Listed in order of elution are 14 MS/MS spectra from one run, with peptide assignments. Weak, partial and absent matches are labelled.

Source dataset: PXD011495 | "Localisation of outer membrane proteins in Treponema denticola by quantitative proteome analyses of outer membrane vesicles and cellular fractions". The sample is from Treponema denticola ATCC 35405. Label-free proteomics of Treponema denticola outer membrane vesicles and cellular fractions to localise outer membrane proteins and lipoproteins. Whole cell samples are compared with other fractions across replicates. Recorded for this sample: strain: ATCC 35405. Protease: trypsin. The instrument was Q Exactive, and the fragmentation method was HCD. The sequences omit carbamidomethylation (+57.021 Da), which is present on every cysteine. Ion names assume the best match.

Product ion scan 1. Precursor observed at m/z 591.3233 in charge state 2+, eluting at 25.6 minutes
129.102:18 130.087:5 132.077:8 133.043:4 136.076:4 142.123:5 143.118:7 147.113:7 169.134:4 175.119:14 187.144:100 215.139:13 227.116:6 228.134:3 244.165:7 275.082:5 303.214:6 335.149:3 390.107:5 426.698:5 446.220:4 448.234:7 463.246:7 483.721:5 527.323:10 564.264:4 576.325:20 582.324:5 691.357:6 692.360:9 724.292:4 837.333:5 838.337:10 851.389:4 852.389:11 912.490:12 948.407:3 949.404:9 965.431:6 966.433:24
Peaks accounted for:
m/z 175.119: y1
m/z 912.490: y8
m/z 448.234: y8-NH3++
m/z 446.220: b8-NH3++
m/z 582.324: p-H2O++
Best candidate: [Delta:H(2)C(2)]-SRPENAQVVR
Certainty: 35%

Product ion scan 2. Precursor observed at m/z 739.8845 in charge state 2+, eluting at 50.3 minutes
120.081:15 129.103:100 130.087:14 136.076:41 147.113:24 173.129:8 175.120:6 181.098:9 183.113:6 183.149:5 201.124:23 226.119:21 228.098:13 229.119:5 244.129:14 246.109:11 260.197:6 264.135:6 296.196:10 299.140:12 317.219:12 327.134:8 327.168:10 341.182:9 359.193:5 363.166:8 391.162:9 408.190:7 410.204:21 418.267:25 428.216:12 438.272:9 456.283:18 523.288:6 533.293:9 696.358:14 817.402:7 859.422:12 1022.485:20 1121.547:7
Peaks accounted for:
m/z 147.113: y1
m/z 260.197: y2
m/z 317.219: y3
m/z 418.267: y4
m/z 533.293: y5
m/z 696.358: y6
m/z 859.422: y7
m/z 1022.485: y8
m/z 1121.547: y9
m/z 229.119: b2
m/z 456.283: b4
m/z 129.103: y1-H2O
m/z 130.087: y1-NH3
m/z 438.272: b4-H2O
m/z 201.124: a2
m/z 244.129: int(DK)
m/z 299.140: int(YY-CO)
m/z 327.134: int(YY)
m/z 136.076: Y immonium
Best candidate: LDKVYYYDTGLK at M+1
Certainty: 99%
Molecular formula: C70H104N14O21; Bond coverage: 10 of 11; Source protein: Oligoendopeptidase F, putative (TDE_2738, Q73J38)

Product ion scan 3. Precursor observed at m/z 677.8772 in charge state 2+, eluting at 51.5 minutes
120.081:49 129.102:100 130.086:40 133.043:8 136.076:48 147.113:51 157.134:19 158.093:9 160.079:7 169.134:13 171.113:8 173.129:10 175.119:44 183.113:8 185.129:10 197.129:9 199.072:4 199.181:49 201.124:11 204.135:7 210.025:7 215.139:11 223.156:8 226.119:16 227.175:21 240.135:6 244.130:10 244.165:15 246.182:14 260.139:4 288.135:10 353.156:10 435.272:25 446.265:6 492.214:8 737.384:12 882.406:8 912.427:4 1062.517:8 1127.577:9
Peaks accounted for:
m/z 147.113: y1
m/z 246.182: y2
m/z 446.265: y4
m/z 737.384: y6
m/z 1127.577: y9
m/z 227.175: b2
m/z 129.102: y1-H2O
m/z 130.086: y1-NH3
m/z 199.181: a2
m/z 171.113: int(AV)
m/z 244.130: int(DK)
m/z 120.081: F immonium
m/z 136.076: Y immonium
Best candidate: IIFDKYQEAVK at M+1
Certainty: 99%
Molecular formula: C64H100N14O18; Bond coverage: 5 of 10; Source protein: Oligopeptide/dipeptide ABC transporter, peptide-binding protein (TDE_1273, Q73N82)

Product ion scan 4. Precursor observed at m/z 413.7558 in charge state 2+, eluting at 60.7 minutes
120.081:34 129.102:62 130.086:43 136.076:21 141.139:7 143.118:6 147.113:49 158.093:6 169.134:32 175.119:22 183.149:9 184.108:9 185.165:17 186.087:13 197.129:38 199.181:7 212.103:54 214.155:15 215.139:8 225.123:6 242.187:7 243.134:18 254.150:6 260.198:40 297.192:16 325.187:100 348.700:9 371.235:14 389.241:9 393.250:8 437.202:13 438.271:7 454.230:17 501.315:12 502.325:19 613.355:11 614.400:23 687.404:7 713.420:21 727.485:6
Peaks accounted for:
m/z 147.113: y1
m/z 260.198: y2
m/z 389.241: y3
m/z 502.325: y4
m/z 687.404: y6
m/z 197.129: b2
m/z 325.187: b3
m/z 438.271: b4
m/z 129.102: y1-H2O
m/z 130.086: y1-NH3
m/z 242.187: y2-H2O
m/z 613.355: y5-NH3
m/z 169.134: a2
m/z 297.192: a3
m/z 158.093: int(GQ-CO)
m/z 186.087: int(GQ)
m/z 215.139: int(LE-CO)
m/z 225.123: int(LE-H2O)
m/z 243.134: int(LE)
Best candidate: [Delta:H(2)C(2)]-IGQLELK
Certainty: 90%
Bond coverage: 6 of 6; Source protein: Iron compound ABC transporter, periplasmic iron compound-binding protein, putative (TDE_0748, Q73PP9)

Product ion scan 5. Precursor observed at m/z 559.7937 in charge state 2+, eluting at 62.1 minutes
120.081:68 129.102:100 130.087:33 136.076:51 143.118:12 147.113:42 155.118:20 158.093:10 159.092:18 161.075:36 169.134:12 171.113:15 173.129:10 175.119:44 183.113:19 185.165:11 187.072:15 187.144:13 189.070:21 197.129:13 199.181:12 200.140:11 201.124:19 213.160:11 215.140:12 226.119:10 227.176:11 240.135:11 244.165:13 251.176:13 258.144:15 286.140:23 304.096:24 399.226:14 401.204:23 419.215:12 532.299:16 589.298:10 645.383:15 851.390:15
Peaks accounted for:
m/z 147.113: y1
m/z 419.215: y3
m/z 532.299: y4
m/z 645.383: y5
m/z 189.070: b2
m/z 304.096: b3
m/z 129.102: y1-H2O
m/z 130.087: y1-NH3
m/z 258.144: y2-H2O
m/z 401.204: y3-H2O
m/z 161.075: a2
m/z 286.140: int(DAV)
m/z 399.226: int(DAVL)
Best candidate: GMDAVLIE[Methyl]EK
Certainty: 85%
Also possible: GMDAVLIEE[Methyl]K (5%)
The site of the modification is ambiguous.
Molecular formula: C48H83N11O17S; Bond coverage: 6 of 9; Source protein: Acetate kinase (ackA, Q73P66)

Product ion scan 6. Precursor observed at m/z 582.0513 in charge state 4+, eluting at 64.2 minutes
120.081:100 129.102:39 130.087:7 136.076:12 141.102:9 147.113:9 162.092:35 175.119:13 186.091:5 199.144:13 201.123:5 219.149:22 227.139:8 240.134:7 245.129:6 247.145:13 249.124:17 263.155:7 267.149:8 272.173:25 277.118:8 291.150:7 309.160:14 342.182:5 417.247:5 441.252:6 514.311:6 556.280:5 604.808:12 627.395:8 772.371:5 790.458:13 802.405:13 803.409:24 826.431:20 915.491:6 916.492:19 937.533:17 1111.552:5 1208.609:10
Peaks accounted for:
m/z 175.119: y1
m/z 272.173: y2
m/z 772.371: y6
m/z 1111.552: y9
m/z 556.280: y9++
m/z 1208.609: y10
m/z 604.808: y10++
m/z 277.118: b2
m/z 309.160: y5-H2O++
m/z 249.124: a2
m/z 342.182: int(PPF)
m/z 441.252: int(PPFV)
m/z 120.081: F immonium
m/z 136.076: Y immonium
Best candidate: FEAAEKPPFVPPIEHYAEPR at M+1
Certainty: 90%
Molecular formula: C110H158N26O30; Bond coverage: 6 of 19; Source protein: Peptidase, M16 family (TDE_1865, Q73LJ7)

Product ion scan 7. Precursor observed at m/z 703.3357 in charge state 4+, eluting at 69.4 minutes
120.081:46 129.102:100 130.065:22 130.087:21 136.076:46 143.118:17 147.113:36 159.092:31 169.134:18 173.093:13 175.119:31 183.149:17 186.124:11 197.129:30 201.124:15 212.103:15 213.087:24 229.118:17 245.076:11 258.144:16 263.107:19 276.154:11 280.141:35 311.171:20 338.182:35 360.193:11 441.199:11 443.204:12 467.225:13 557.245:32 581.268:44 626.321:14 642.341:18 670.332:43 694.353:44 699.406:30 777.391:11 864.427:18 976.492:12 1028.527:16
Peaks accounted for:
m/z 175.119: y1
m/z 338.182: y2
m/z 467.225: y3
m/z 581.268: y4
m/z 694.353: y5
m/z 280.141: b3
m/z 443.204: b4
m/z 557.245: b5
m/z 670.332: b6
m/z 777.391: y6-CH4SO
m/z 864.427: y7-CH4SO
m/z 642.341: a6
m/z 441.199: int(PDLD)
m/z 136.076: Y immonium
Best candidate: AAHYNIPDLDGKVELDESM[Oxidation]LNEYR at M+2
Certainty: 90%
Molecular formula: C121H186N32O43S; Bond coverage: 9 of 23; Source protein: AAA-ATPase-like domain-containing protein (TDE_0406, Q73QN7)

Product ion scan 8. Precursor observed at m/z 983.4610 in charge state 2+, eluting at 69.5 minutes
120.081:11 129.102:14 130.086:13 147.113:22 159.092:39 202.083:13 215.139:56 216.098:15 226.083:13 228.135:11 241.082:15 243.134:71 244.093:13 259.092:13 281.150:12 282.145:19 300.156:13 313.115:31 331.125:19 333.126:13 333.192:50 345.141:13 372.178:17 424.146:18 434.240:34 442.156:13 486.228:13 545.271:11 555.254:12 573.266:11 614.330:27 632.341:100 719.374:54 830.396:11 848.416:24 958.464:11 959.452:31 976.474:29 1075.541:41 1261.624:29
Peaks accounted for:
m/z 147.113: y1
m/z 333.192: y2
m/z 434.240: y3
m/z 632.341: y5
m/z 719.374: y6
m/z 848.416: y7
m/z 976.474: y8
m/z 1075.541: y9
m/z 1261.624: y10
m/z 243.134: b2
m/z 372.178: b3
m/z 129.102: y1-H2O
m/z 130.086: y1-NH3
m/z 614.330: y5-H2O
m/z 958.464: y8-H2O
m/z 959.452: y8-NH3
m/z 215.139: a2
m/z 202.083: int(NS)
m/z 216.098: int(EN-CO)
m/z 226.083: int(EN-H2O)
m/z 228.135: int(VQ)
m/z 241.082: int(EE-H2O)
m/z 244.093: int(EN)
m/z 259.092: int(EE)
m/z 282.145: int(PTT-H2O)
m/z 300.156: int(PTT)
m/z 313.115: int(ENS-H2O)
m/z 331.125: int(ENS)
m/z 333.126: int(NSM)
m/z 345.141: int(QES)
m/z 159.092: W immonium
Best candidate: LEENSMWVQESPTTWK at M+1
Certainty: 99%
Molecular formula: C87H129N21O29S; Bond coverage: 11 of 15; Source protein: Rubrerythrin (TDE_0434, Q73QK9)

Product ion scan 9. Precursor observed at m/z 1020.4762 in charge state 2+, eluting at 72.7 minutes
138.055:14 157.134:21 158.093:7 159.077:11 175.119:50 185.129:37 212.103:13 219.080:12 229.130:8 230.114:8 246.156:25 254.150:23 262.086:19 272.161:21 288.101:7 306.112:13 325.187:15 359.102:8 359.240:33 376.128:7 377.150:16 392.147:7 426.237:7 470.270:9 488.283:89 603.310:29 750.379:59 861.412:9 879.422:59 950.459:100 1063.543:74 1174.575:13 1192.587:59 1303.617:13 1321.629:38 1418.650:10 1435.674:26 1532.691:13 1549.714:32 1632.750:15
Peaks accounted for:
m/z 175.119: y1
m/z 246.156: y2
m/z 359.240: y3
m/z 488.283: y4
m/z 603.310: y5
m/z 750.379: y6
m/z 879.422: y7
m/z 950.459: y8
m/z 1063.543: y9
m/z 1192.587: y10
m/z 1321.629: y11
m/z 1435.674: y12
m/z 1549.714: y13
m/z 185.129: b2
m/z 272.161: b3
m/z 158.093: y1-NH3
m/z 229.130: y2-NH3
m/z 470.270: y4-H2O
m/z 861.412: y7-H2O
m/z 1174.575: y10-H2O
m/z 1303.617: y11-H2O
m/z 1532.691: y13-NH3
m/z 1632.750: y14-CH4SO
m/z 254.150: b3-H2O
m/z 325.187: b4-H2O
m/z 426.237: b5-CH4SO
m/z 157.134: a2
m/z 159.077: int(AS)
m/z 212.103: int(ASA-H2O)
m/z 219.080: int(AM[Oxidation])
m/z 230.114: int(ASA)
m/z 262.086: int(M[Oxidation]N)
m/z 288.101: int(SAM[Oxidation]-H2O)
m/z 306.112: int(SAM[Oxidation])
m/z 376.128: int(M[Oxidation]NN)
m/z 377.150: int(ASAM[Oxidation])
m/z 392.147: int(EFD)
Best candidate: IASAM[Oxidation]NNEELAEFDELAR at M+1
Certainty: 99%
Molecular formula: C85H135N23O33S; Bond coverage: 15 of 17; Source protein: Chemotaxis protein CheX (cheX, F7IW81)

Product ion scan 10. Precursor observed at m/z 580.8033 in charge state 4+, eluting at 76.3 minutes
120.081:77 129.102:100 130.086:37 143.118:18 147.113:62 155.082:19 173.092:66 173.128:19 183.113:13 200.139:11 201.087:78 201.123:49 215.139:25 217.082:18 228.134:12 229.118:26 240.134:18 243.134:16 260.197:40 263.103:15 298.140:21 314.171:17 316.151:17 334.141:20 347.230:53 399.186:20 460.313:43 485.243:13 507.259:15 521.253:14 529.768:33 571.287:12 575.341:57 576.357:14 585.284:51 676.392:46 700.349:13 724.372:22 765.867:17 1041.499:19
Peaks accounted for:
m/z 147.113: y1
m/z 260.197: y2
m/z 347.230: y3
m/z 460.313: y4
m/z 575.341: y5
m/z 676.392: y6
m/z 201.087: b2
m/z 314.171: b3
m/z 700.349: b6
m/z 1041.499: b9
m/z 521.253: b9++
m/z 585.284: b10++
m/z 765.867: b13++
m/z 129.102: y1-H2O
m/z 130.086: y1-NH3
m/z 173.092: a2
m/z 173.128: int(LS-CO)
m/z 183.113: int(LS-H2O)
m/z 200.139: int(QV-CO)
m/z 201.123: int(LS)
m/z 215.139: int(LT)
m/z 217.082: int(TD)
m/z 228.134: int(QV)
m/z 229.118: int(DL)
m/z 243.134: int(EL)
m/z 263.103: int(FD)
m/z 298.140: int(DLS-H2O)
m/z 316.151: int(DLS)
m/z 334.141: int(EFG)
m/z 120.081: F immonium
Best candidate: AELEKEFGHQVFDLTDLSLK at M+1
Certainty: 99%
Molecular formula: C105H163N25O34; Bond coverage: 12 of 19; Source protein: Oligoendopeptidase F, putative (TDE_2738, Q73J38)

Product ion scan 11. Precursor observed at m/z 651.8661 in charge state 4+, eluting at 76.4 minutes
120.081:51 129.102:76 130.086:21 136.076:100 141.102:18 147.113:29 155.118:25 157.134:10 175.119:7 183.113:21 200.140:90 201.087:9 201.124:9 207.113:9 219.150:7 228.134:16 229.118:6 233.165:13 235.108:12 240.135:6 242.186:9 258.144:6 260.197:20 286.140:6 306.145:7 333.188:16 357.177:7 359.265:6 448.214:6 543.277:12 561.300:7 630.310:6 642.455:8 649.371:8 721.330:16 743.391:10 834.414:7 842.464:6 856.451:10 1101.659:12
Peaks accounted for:
m/z 147.113: y1
m/z 260.197: y2
m/z 359.265: y3
m/z 642.455: y6
m/z 1101.659: y10
m/z 228.134: b2
m/z 357.177: b3
m/z 129.102: y1-H2O
m/z 130.086: y1-NH3
m/z 242.186: y2-H2O
m/z 200.140: a2
m/z 201.087: int(EA)
m/z 201.124: int(ID-CO)
m/z 207.113: int(YA-CO)
m/z 229.118: int(ID)
m/z 235.108: int(YA)
m/z 240.135: int(KE-H2O)
m/z 258.144: int(KE)
m/z 286.140: int(DGL)
m/z 306.145: int(YAA)
m/z 136.076: Y immonium
Best candidate: NIEALKEDGLYAAIDTDKGLIVLK at M+2
Certainty: 90%
Molecular formula: C117H196N28O38; Bond coverage: 7 of 23; Source protein: peptidylprolyl isomerase (TDE_2391, Q73JM6)

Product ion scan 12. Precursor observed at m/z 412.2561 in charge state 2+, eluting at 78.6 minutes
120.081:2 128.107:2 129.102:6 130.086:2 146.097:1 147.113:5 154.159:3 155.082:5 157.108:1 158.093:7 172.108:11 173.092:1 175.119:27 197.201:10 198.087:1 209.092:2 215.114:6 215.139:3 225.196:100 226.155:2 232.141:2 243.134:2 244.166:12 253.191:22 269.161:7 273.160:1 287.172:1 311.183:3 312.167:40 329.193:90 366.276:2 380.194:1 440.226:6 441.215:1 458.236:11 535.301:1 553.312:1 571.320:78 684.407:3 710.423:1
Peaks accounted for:
m/z 175.119: y1
m/z 232.141: y2
m/z 329.193: y3
m/z 458.236: y4
m/z 571.320: y5
m/z 684.407: y6
m/z 253.191: b2
m/z 366.276: b3
m/z 157.108: y1-H2O
m/z 158.093: y1-NH3
m/z 215.114: y2-NH3
m/z 311.183: y3-H2O
m/z 312.167: y3-NH3
m/z 440.226: y4-H2O
m/z 441.215: y4-NH3
m/z 553.312: y5-H2O
m/z 225.196: a2
m/z 155.082: int(PG)
m/z 215.139: int(LE-CO)
m/z 243.134: int(LE)
Best candidate: [Delta:H(2)C(2)]-IILEPGR
Certainty: 90%
Bond coverage: 6 of 6; Source protein: ornithine decarboxylase (TDE_1109, Q73NP3)

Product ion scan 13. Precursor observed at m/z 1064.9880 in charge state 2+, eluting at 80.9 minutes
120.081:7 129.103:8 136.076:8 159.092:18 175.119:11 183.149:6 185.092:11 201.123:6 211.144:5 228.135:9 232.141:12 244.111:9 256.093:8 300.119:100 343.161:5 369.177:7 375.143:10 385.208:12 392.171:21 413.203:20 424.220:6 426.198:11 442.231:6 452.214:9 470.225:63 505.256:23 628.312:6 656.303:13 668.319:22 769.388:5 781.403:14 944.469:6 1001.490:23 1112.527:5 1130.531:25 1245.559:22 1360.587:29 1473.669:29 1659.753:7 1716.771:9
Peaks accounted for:
m/z 175.119: y1
m/z 232.141: y2
m/z 392.171: y3
m/z 505.256: y4
m/z 668.319: y5
m/z 781.403: y6
m/z 944.469: y7
m/z 1001.490: y8
m/z 1130.531: y9
m/z 1245.559: y10
m/z 1360.587: y11
m/z 1473.669: y12
m/z 1659.753: y13
m/z 1716.771: y14
m/z 185.092: b2
m/z 300.119: b3
m/z 413.203: b4
m/z 470.225: b5
m/z 656.303: b6
m/z 769.388: b7
m/z 375.143: y3-NH3
m/z 1112.527: y9-H2O
m/z 452.214: b5-H2O
m/z 385.208: a4
m/z 442.231: a5
m/z 628.312: a6
m/z 343.161: int(GDLG)
m/z 136.076: Y immonium
m/z 159.092: W immonium
Best candidate: [Delta:H(2)C(2)]-TGDLGWLDDEGYLYLCGR
Certainty: 85%
Bond coverage: 16 of 17; Source protein: Long-chain-fatty-acid--CoA ligase, putative (TDE_0942, Q73P57)

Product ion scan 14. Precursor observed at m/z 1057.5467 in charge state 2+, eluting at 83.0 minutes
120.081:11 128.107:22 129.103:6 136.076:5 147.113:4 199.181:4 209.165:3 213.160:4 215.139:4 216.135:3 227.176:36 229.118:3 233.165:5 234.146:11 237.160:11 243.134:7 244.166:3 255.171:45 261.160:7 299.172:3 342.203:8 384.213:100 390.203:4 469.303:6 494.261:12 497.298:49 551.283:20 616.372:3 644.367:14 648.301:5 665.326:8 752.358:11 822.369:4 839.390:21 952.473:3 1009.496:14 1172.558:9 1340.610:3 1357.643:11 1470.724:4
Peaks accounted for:
m/z 147.113: y1
m/z 234.146: y2
m/z 494.261: y4
m/z 551.283: y5
m/z 665.326: y6
m/z 752.358: y7
m/z 839.390: y8
m/z 952.473: y9
m/z 1009.496: y10
m/z 1172.558: y11
m/z 1357.643: y13
m/z 1470.724: y14
m/z 255.171: b2
m/z 384.213: b3
m/z 497.298: b4
m/z 644.367: b5
m/z 129.103: y1-H2O
m/z 216.135: y2-H2O
m/z 648.301: y6-NH3
m/z 822.369: y8-NH3
m/z 1340.610: y13-NH3
m/z 237.160: b2-H2O
m/z 128.107: a1
m/z 227.176: a2
m/z 469.303: a4
m/z 616.372: a5
m/z 215.139: int(EL-CO)
m/z 229.118: int(VE)
m/z 233.165: int(LF-CO)
m/z 243.134: int(EL)
m/z 261.160: int(LF)
m/z 299.172: int(LGQ)
m/z 342.203: int(VEL)
m/z 390.203: int(ELF)
m/z 120.081: F immonium
m/z 136.076: Y immonium
Best candidate: [Acetyl]-IVELFLGQYGISSNGPYSK
Certainty: 90%
Molecular formula: C98H148N22O30; Bond coverage: 15 of 18; Source protein: Peptide ABC transporter, peptide-binding protein OppA (oppA, Q73NT1)